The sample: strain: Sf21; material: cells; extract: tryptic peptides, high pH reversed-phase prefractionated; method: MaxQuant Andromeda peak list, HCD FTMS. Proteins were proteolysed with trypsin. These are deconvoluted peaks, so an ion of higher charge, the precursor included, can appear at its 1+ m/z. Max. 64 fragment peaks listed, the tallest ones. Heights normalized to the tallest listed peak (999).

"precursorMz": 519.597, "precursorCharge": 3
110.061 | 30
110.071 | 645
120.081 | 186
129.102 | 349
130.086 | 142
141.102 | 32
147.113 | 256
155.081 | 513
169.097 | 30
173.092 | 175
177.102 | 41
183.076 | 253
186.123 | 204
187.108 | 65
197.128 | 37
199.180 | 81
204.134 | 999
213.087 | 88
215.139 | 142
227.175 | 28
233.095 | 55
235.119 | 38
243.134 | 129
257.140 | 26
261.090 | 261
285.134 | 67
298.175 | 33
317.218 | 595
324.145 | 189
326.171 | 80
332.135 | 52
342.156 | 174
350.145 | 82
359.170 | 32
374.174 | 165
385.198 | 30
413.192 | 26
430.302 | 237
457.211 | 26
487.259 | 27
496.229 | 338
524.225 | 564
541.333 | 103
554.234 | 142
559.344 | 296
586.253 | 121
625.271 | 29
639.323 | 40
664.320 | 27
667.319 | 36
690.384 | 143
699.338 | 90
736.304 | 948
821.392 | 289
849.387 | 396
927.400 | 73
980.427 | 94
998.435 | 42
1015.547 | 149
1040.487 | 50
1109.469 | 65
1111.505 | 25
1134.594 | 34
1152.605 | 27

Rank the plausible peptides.
EAGFHPDIMEIIGK
Confidence in the match: very high

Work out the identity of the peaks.
Imm-H: 110.071
Imm-F: 120.081
y1-H2O: 129.102
y1-NH3: 130.086
y1: 147.113
a2: 173.092
b2-H2O: 183.076
y2-H2O: 186.123
y2-NH3: 187.108
II-CO internal: 199.180
y2: 204.134
PD internal: 213.087
EI-CO internal: 215.139
II internal: 227.175
ME-CO internal: 233.095
HP internal: 235.119
EI internal: 243.134
FH-CO internal: 257.140
ME internal: 261.090
FH internal: 285.134
y3: 317.218
PDI internal: 326.171
GFH internal: 342.156
HPD internal: 350.145
IME internal: 374.174
AGFH internal: 413.192
y4: 430.302
PDIM internal: 457.211
IMEI internal: 487.259
b5-H2O: 524.225
y5-H2O: 541.333
y5: 559.344
PDIME internal: 586.253
y6: 690.384
PDIMEI internal: 699.338
b7-H2O: 736.304
b8-H2O: 849.387
b9-H2O: 980.427
b9: 998.435
y9: 1015.547
b10-H2O: 1109.469
y10-H2O: 1134.594
y10: 1152.605